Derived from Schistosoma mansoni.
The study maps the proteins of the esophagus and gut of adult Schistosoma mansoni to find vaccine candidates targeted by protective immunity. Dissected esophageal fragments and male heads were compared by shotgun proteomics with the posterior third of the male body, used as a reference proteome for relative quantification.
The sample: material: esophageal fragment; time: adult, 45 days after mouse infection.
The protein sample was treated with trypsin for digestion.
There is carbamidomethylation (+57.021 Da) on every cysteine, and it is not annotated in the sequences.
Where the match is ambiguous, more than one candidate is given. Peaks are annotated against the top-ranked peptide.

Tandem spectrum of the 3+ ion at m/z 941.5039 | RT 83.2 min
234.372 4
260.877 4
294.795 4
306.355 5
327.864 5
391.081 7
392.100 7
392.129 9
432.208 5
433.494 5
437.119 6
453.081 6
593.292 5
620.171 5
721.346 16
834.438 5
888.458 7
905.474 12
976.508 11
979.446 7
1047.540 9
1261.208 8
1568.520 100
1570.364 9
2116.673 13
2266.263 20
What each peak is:
593.292,y(6)
721.346,y(8) +GA
834.438,y(9) +L
905.474,y(10) +A
976.508,y(11) +A
1047.540,y(12) +A
888.458,y(10)-NH3
Candidate peptides:
1. QATIKPDPLSAAAAAAANIAAALGATNSSGK 0.60
2. another sequence or form 0.40
Observed mass: 2821.490 Da